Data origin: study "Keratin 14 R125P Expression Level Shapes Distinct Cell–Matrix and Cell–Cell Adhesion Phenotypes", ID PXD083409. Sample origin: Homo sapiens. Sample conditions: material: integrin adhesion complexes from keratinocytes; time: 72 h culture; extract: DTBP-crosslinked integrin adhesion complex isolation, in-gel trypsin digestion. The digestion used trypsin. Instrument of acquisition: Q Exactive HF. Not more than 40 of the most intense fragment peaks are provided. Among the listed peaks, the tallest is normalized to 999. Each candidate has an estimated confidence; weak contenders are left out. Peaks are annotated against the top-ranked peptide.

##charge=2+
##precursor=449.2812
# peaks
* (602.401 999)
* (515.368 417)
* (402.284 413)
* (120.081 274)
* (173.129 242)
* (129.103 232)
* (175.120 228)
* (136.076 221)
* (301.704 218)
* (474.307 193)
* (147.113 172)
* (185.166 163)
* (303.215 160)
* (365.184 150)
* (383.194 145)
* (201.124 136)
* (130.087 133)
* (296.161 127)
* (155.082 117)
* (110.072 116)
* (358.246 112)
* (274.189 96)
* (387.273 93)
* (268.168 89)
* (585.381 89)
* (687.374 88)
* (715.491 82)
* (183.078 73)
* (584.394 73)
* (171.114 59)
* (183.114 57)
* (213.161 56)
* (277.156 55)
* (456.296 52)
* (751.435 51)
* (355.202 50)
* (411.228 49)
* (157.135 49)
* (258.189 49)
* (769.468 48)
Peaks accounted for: 147.113: y1 | 303.215: y2 | 402.284: y3 | 515.368: y4 | 258.189: y4^2+ | 602.401: y5 | 301.704: y5^2+ | 715.491: y6 | 358.246: y6^2+ | 183.078: b2 | 296.161: b3 | 383.194: b4 | 129.103: y1-H2O | 130.087: y1-NH3 | 584.394: y5-H2O | 365.184: b4-H2O | 155.082: a2 | 268.168: a3 | 355.202: a4 | 173.129: internal LS-CO | 183.114: internal LS-H2O | 185.166: internal LV-CO | 201.124: internal LS | 213.161: internal LV | 456.296: internal SLVR
First choice: [Gln->pyro-Glu]-QALSLVRK [0.99]
Mods: cyclisation to pyroglutamate on the N-terminus
Chemical formula: C40H72N12O11
Theoretical neutral mass: 896.5444 Da
Mass error: +3.9 ppm
Matched intensity: 73%
Backbone bonds with an ion: 6 of 7
Organism: Homo sapiens
Measured neutral mass: 896.548 Da
Residues the ladder does not order: Q1-A2